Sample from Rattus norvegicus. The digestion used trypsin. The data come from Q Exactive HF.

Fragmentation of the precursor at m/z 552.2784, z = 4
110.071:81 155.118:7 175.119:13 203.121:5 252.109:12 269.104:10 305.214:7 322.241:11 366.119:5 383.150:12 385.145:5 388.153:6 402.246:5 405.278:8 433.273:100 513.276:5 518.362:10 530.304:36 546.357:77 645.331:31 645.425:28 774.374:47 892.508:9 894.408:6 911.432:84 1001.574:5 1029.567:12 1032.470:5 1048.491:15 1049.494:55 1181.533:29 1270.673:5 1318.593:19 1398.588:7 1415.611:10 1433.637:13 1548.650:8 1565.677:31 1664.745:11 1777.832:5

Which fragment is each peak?
110.071 imm(H) | 175.119 y1 | 252.109 NH internal | 269.104 HM internal | 305.214 cleaved tag | 383.150 MNH internal | 402.246 y3 | 405.278 a1 | 433.273 b1 | 513.276 y4-NH3 | 518.362 a2 | 530.304 y4 | 546.357 b2 | 645.331 y5 | 645.425 b3 | 774.374 y6 | 894.408 y7-NH3 | 911.432 y7 | 1048.491 y8

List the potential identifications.
- (+304.21)-QLVMNHMHHEDQQVR - 99%